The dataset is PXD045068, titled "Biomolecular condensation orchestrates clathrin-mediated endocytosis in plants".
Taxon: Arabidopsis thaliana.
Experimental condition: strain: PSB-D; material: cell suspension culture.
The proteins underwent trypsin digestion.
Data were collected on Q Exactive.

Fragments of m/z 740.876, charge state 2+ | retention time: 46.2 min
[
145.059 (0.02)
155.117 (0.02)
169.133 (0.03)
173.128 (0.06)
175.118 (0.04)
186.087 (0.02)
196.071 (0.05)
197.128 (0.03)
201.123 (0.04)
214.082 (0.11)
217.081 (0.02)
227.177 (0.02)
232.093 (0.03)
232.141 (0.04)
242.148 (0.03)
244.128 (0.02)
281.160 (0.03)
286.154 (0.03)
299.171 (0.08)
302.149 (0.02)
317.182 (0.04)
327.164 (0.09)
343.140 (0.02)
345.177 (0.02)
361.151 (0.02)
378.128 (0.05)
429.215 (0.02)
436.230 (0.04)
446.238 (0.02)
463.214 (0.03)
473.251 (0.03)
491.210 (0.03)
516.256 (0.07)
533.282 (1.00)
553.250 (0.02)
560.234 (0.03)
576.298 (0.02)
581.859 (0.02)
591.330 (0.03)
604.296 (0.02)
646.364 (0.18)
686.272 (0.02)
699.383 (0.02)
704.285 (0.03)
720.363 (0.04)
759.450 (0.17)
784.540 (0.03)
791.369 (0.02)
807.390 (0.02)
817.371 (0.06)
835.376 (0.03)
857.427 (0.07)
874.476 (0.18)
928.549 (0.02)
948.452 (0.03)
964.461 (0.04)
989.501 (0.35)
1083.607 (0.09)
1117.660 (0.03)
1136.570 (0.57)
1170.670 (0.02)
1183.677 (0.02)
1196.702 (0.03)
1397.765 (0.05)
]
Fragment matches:
- 175.118: y1
- 232.141: y2
- 436.230: y4
- 533.282: y5
- 646.364: y6
- 759.450: y7
- 874.476: y8
- 989.501: y9
- 1136.570: y10
- 145.059: b2
- 232.093: b3
- 345.177: b4
- 835.376: b8
- 516.256: y5-NH3
- 214.082: b3-H2O
- 327.164: b4-H2O
- 704.285: b7-H2O
- 817.371: b8-H2O
- 317.182: a4
- 807.390: a8
- 173.128: internal-SI-CO
- 201.123: internal-SI
- 227.177: internal-LI
- 302.149: internal-PGF
- 378.128: internal-FDD
- 463.214: internal-SIFD
- 491.210: internal-IFDD
Proposed peptide: GSSIFDDLIPGFGR
Probability correct: 0.99
Theoretical neutral mass: 1479.7358 Da
Matched intensity: 75%
Cleavages seen: 11 of 13
Neutral mass: 1479.737 Da
Order not fixed by the main ion series: G1-S2, G11-F12